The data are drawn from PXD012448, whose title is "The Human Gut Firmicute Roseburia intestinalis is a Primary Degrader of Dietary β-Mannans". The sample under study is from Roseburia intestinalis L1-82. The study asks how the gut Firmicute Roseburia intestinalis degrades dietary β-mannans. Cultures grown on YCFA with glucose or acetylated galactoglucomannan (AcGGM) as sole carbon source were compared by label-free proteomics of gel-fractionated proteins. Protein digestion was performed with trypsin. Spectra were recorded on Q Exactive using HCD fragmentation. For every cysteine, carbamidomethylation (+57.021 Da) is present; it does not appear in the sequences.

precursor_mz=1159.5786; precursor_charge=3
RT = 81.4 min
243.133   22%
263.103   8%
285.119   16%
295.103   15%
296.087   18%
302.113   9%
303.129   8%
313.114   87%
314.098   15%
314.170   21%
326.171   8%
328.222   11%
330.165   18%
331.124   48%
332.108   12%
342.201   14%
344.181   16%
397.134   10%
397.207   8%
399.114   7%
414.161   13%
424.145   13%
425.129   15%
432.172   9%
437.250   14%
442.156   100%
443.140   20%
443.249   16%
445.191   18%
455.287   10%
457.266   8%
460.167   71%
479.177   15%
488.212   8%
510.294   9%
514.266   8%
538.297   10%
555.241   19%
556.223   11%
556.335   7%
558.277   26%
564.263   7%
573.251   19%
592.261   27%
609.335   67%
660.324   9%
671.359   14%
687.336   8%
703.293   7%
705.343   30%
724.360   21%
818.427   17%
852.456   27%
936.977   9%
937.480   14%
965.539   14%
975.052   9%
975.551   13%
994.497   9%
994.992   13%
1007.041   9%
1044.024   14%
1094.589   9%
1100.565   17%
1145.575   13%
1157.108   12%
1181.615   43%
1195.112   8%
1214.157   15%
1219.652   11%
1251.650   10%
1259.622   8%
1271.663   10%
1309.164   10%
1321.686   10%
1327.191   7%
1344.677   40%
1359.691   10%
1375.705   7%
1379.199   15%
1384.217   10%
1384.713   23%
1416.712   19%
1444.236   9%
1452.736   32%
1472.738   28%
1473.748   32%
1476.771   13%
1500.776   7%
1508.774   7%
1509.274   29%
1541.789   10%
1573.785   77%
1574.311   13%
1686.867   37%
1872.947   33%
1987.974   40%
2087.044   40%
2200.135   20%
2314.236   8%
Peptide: DNTEIFDTDLLIVDWLTQYSEIKDATYVR
Match confidence: secure, 99%
Competing matches: -
Theoretical neutral mass: 3475.7035 Da
Precursor error: +3.0 ppm
Bond coverage: 22 of 28
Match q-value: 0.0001
From protein: ABC transporter ATP-binding protein YbiT (ybiT_2, C7GD85)
Location: 390-418
Neutral mass: 3475.714 Da
Order not shown by the fragments: D1-T3, T8-L10, Y27-R29
Labelled peaks: [(437.250, "y3"), (538.297, "y4"), (609.335, "y5"), (724.360, "y6"), (852.456, "y7"), (965.539, "y8"), (1094.589, "y9"), (1181.615, "y10"), (1344.677, "y11"), (1472.738, "y12"), (1573.785, "y13"), (1686.867, "y14"), (1872.947, "y15"), (936.977, "y15++"), (1987.974, "y16"), (994.497, "y16++"), (2087.044, "y17"), (1044.024, "y17++"), (2200.135, "y18"), (1100.565, "y18++"), (1157.108, "y19++"), (1321.686, "y22++"), (1379.199, "y23++"), (1452.736, "y24++"), (1509.274, "y25++"), (331.124, "b3"), (460.167, "b4"), (573.251, "b5"), (1500.776, "y25-NH3++"), (313.114, "b3-H2O"), (314.098, "b3-NH3"), (442.156, "b4-H2O"), (443.140, "b4-NH3"), (555.241, "b5-H2O"), (556.223, "b5-NH3"), (703.293, "b6-NH3"), (303.129, "a3"), (432.172, "a4"), (243.133, "internal EI"), (263.103, "internal FD"), (302.113, "internal DW"), (326.171, "internal TEI-H2O"), (330.165, "internal TDL"), (332.108, "internal DTD"), (342.201, "internal DLL"), (344.181, "internal TEI"), (443.249, "internal TDLL"), (445.191, "internal DTDL"), (455.287, "internal DLLI"), (479.177, "internal FDTD"), (514.266, "internal IVDW"), (937.480, "y15++ isotope"), (994.992, "y16++ isotope"), (1473.748, "y12 isotope")]